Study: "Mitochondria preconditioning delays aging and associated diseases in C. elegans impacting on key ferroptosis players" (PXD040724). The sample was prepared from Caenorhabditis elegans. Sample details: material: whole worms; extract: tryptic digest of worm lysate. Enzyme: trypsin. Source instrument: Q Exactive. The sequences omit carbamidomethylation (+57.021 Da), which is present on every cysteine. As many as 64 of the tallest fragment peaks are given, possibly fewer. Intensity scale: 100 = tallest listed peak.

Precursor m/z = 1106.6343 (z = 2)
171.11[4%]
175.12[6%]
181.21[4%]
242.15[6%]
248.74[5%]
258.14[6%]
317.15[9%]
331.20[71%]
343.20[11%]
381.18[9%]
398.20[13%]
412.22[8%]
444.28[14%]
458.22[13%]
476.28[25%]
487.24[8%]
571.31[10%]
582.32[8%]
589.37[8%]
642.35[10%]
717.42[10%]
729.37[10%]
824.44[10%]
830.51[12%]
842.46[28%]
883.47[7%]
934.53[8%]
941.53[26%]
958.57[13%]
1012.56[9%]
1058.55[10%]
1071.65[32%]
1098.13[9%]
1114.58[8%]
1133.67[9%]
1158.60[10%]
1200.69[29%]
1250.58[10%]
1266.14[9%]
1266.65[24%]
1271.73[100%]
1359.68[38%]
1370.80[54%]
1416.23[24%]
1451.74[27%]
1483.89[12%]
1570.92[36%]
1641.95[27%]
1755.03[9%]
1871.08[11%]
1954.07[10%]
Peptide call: KVDDLASLVAELQLQLSTLR - confident, 99%
Modified residues: none | Precursor mass error: +3.0 ppm | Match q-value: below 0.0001 | Protein: Probable elongation factor 1-beta/1-delta 2 (eef-1B.2, Q9U2H9) | Location: 92-111 | Taxon: Caenorhabditis elegans | Precursor neutral mass: 2211.254 Da
Ion assignments: 171.11 = internal VA, 175.12 = y1, 242.15 = internal LQ, 343.20 = b3, 458.22 = b4, 476.28 = y4, 571.31 = b5, 589.37 = y5, 642.35 = b6, 717.42 = y6, 729.37 = b7, 824.44 = b8-H2O, 830.51 = y7, 842.46 = b8, 941.53 = b9, 958.57 = y8, 1012.56 = b10, 1071.65 = y9, 1098.13 = precursor-NH3(2+), 1200.69 = y10, 1271.73 = y11, 1370.80 = y12, 1483.89 = y13, 1570.92 = y14, 1641.95 = y15, 1755.03 = y16